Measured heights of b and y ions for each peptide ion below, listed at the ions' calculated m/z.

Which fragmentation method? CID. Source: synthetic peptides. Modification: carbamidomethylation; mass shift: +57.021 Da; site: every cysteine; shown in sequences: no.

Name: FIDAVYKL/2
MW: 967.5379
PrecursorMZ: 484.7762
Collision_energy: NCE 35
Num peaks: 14
260.1969 5 y2
261.1598 28 b2
354.7000 2 y6^2
376.1867 9 b3
419.2289 16 b7^2
423.2602 16 y3
447.2238 7 b4
522.3286 10 y4
546.2922 13 b5
593.3657 11 y5
708.3926 100 y6
709.3555 46 b6
821.4767 3 y7
837.4505 15 b7

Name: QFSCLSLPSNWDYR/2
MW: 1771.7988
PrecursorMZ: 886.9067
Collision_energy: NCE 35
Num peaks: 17
338.1823 5 y2
453.2092 3 y3
636.2810 3 b5
639.2885 3 y4
705.8271 5 y11^2
723.3130 3 b6
749.3432 2 y12^2
753.3315 2 y5
836.3971 16 b7
840.3635 2 y6
937.4163 100 y7
1050.5004 13 y8
1137.5323 16 y9
1250.6165 3 y10
1410.6471 1 y11
1435.6311 3 b12
1497.6791 3 y12

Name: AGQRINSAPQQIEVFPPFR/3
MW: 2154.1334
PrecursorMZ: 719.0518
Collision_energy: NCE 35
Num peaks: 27
258.6501 1 y4^2
419.2401 3 y3
502.7818 3 y8^2
512.2701 4 b10^2
516.2929 99 y4
526.3096 2 b5
576.2994 28 b11^2
632.8415 53 b12^2
640.3525 4 b6
663.3613 41 y5
679.3668 59 y11^2
697.3628 40 b13^2
727.3846 3 b7
746.8970 50 b14^2
762.4297 21 y6
798.4217 42 b8
820.4312 100 b15^2
868.9576 2 b16^2
891.4723 39 y7
950.0154 3 y16^2
991.0181 6 b18^2
1004.5564 10 y8
1023.5330 4 b10
1132.6150 3 y9
1151.5916 2 b11
1264.6757 1 b12
1357.7263 2 y11

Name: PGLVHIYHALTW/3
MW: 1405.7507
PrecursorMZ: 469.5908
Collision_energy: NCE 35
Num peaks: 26
155.0815 1 b2
205.0972 44 y1
252.6501 10 b5^2
268.1656 4 b3
306.1448 52 y2
309.1921 5 b6^2
367.2340 5 b4
390.7238 1 b7^2
395.6978 29 y6^2
419.2289 4 y3
452.2398 11 y7^2
459.2532 11 b8^2
494.7718 63 b9^2
504.2929 15 b5
520.7692 26 y8^2
551.3138 81 b10^2
570.3035 3 y9^2
601.8376 100 b11^2
617.3770 7 b6
626.8455 4 y10^2
627.3250 3 y5
655.3562 8 y11^2
780.4403 3 b7
790.3882 4 y6
903.4723 3 y7
917.4992 3 b8

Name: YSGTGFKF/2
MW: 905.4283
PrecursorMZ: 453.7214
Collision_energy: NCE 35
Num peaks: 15
166.0863 23 y1
251.1026 44 b2
294.1812 11 y2
308.1241 2 b3
328.6738 1 y6^2
371.1819 7 b7^2
409.1718 10 b4
441.2496 4 y3
466.1932 2 b5
498.2711 22 y4
599.3188 9 y5
613.2617 7 b6
656.3402 100 y6
741.3566 29 b7
743.3723 28 y7

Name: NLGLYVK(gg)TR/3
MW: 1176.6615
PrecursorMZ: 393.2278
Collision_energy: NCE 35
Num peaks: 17
175.1190 7 y1
228.1343 19 b2
259.6559 33 y3^2
276.1666 32 y2
285.1557 14 b3
309.1901 23 y4^2
398.2398 2 b4
447.2638 22 y6^2
451.7584 6 b7^2
475.7745 100 y7^2
502.2822 19 b8^2
518.3045 42 y3
532.3166 35 y8^2
561.3031 13 b5
617.3729 8 y4
660.3715 3 b6
780.4363 6 y5

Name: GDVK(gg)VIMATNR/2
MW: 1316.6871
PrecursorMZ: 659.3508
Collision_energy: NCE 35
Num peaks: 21
272.1241 5 b3
289.1619 11 y2
390.2096 31 y3
429.2311 1 b7^2
461.2467 62 y4
514.2620 29 b4
515.2735 8 b9^2
523.7924 46 y8^2
572.2950 2 b10^2
573.3266 49 y9^2
592.2872 90 y5
613.3304 56 b5
630.8401 8 y10^2
705.3712 100 y6
726.4145 51 b6
804.4396 80 y7
857.4550 40 b7
928.4921 25 b8
1029.5398 10 b9
1046.5775 4 y8
1143.5826 4 b10

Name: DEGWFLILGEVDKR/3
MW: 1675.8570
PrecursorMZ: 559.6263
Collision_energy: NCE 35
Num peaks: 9
245.0768 9 b2
302.0983 2 b3
303.2139 2 y2
465.2744 2 y8^2
488.1776 3 b4
521.8164 3 y9^2
595.3506 17 y10^2
688.3903 9 y11^2
716.9010 100 y12^2

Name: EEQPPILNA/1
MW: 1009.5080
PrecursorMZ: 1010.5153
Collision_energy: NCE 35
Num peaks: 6
527.3188 3 y5
624.3715 100 y6
694.3406 8 b6
752.4301 10 y7
807.4247 33 b7
921.4677 12 b8